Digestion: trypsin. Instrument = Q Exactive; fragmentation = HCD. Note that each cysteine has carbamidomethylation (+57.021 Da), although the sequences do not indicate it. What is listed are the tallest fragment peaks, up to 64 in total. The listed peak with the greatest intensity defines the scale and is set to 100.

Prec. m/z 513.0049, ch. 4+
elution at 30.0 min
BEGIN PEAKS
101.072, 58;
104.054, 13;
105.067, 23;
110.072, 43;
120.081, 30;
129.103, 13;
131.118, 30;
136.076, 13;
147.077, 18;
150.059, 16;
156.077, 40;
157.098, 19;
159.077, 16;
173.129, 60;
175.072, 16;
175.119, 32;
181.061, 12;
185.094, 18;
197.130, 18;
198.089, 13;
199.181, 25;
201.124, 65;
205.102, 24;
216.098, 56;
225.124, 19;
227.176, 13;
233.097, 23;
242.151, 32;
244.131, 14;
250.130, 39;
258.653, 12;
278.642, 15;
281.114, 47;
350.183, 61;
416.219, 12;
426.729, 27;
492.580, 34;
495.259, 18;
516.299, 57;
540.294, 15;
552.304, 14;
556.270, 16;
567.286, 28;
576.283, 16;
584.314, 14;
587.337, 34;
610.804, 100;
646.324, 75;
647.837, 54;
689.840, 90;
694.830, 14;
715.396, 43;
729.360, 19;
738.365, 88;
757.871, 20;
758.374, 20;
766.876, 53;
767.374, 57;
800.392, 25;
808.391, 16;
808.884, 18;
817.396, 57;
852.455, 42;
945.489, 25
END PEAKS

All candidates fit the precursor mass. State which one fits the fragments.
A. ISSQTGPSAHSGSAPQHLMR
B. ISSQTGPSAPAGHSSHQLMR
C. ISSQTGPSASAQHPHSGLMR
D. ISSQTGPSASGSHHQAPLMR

Best fit: D
Count the b and y ions that match: 13 for A, 11 for B, 12 for C and 19 for D.

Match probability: 99%
Peak annotations:
175.119  y1 +R
516.299  y4 +PLM
258.653  y4++
587.337  y5 +A
715.396  y6 +Q
852.455  y7 +H
426.729  y7++
495.259  y8++ +H
567.286  y10++ +GS
610.804  y11++ +S
646.324  y12++ +A
689.840  y13++ +S
738.365  y14++ +P
492.580  y14+++
766.876  y15++ +G
817.396  y16++ +T
201.124  b2 +IS
416.219  b4 +SQ
758.374  b8
729.360  y14-H2O++
757.871  y15-H2O++
808.391  y16-H2O++
808.884  y16-NH3++
556.270  b6-H2O
173.129  a2
147.077  int SS-CO
157.098  int PS-CO
159.077  int TG
175.072  int SS
185.094  int PS
198.089  int SQ-H2O
216.098  int SQ
101.072  Q immonium
104.054  M immonium
110.072  H immonium
767.374  y15++ M+1